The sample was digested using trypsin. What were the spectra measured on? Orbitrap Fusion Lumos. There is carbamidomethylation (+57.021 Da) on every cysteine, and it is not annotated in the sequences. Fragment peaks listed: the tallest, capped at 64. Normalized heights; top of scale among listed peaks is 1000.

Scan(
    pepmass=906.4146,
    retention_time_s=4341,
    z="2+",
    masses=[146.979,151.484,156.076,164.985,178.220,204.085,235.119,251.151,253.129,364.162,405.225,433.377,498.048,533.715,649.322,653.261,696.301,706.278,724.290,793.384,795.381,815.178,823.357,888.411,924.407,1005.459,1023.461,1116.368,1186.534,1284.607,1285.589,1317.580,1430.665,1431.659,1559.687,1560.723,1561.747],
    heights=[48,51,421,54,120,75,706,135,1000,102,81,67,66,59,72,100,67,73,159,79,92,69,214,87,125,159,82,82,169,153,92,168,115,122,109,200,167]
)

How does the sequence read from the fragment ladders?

At charge 2+, a precursor m/z of 906.4146 gives a neutral mass of 1810.815 Da.

The y ions, taken from the C-terminus, build up from water plus a proton (19.018):
y1 156.076: +137.058 = H
y2 253.129: +97.053 = P
y? 888.411: +635.282 = a stretch of undetermined residues
Subtracting the last y ion from MH+: 923.41 = a stretch of undetermined residues

b-ion series, N-terminus onward, starting at 1.007 (a proton):
b? 653.261: +652.254 = a stretch of undetermined residues
b? 724.290: +71.029 = A
b? 823.357: +99.067 = V
b? 924.407: +101.050 = T
b? 1023.461: +99.054 = V
b? 1186.534: +163.073 = Y
b? 1317.580: +131.046 = M
b? 1430.665: +113.085 = L/I
What is left from the last b ion to MH+ less water: 363.15 = a stretch of undetermined residues

Across the two ladders, b 1430.665 to the complement of y 253.129: 129.04 = E

Together the steps give [gap 652.254]AVTVYMLEPH, with each open stretch written as its mass. Read L as L or I.

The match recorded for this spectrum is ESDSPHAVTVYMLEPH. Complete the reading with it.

The gap of 652.254 is ESDSPH, calculated 652.245.
The whole peptide comes to 1810.820 Da, against 1810.815 measured.

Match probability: 99%
Annotated peaks: 156.08: y1, 235.12: y2-H2O, 253.13: y2, 364.16: y3-H2O, 405.23: int. PHAV, 653.26: b6, 706.28: b7-H2O, 724.29: b7, 823.36: b8, 888.41: y7, 924.41: b9, 1005.46: b10-H2O, 1023.46: b10, 1186.53: b11, 1317.58: b12, 1430.67: b13, 1431.66: b13 13C, 1559.69: b14